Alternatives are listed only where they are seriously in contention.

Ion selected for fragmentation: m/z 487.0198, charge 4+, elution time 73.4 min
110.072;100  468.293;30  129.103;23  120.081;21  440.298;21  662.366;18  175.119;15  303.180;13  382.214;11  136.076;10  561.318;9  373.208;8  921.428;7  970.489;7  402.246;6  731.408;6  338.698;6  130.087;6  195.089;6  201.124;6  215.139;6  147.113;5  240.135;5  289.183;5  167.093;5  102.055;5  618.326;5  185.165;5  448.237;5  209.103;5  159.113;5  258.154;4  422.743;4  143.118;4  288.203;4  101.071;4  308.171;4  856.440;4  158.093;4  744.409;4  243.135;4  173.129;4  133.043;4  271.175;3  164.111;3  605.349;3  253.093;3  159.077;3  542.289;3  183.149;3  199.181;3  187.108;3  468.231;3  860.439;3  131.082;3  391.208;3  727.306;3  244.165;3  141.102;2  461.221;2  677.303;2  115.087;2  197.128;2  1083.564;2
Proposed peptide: RTPLHASVINGHTLC(cam)LR 99%
Calculated monoisotopic mass: 1944.0476 Da
Mass error: +1.3 ppm
Intensity explained: 65%
Cleavages seen: 13 of 16
Protein: Serine/threonine-protein phosphatase 6 regulatory ankyrin repeat subunit B (ANKRD44, Q8N8A2)
Residues: 635-651
Species: Homo sapiens
Stretches of unproven order: R1-T2, P3-L4, G11-H12
Fragment matches:
m/z 110.072: imm(H)
m/z 131.082: int(AS-CO)
m/z 133.043: imm(C(cam))
m/z 158.093: y1-NH3
m/z 159.077: int(AS)
m/z 159.113: int(SV-CO)
m/z 167.093: int(GH-CO)
m/z 175.119: y1
m/z 187.108: int(SV)
m/z 195.089: int(GH)
m/z 197.128: int(TL-H2O)
m/z 209.103: int(HA)
m/z 215.139: int(TL)
m/z 258.154: b2
m/z 271.175: y2-NH3
m/z 288.203: y2
m/z 303.180: b5²⁺
m/z 338.698: b6²⁺
m/z 373.208: b7-H2O²⁺
m/z 382.214: b7²⁺
m/z 391.208: y6-H2O²⁺
m/z 422.743: b8-H2O²⁺
m/z 440.298: a4
m/z 448.237: y3
m/z 468.293: b4
m/z 542.289: y9²⁺
m/z 561.318: y4
m/z 605.349: b5
m/z 662.366: y5
m/z 856.440: y7
m/z 970.489: y8
m/z 1083.564: y9

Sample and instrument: Sampled organism(s): Homo sapiens. The sample: material: peripheral blood mononuclear cells; treatment: inflammatory stimulation; extract: cytoplasmic protein fraction; method: Q Exactive, shotgun LC-MS/MS. For digestion, trypsin was used. Peptide fragmentation: HCD.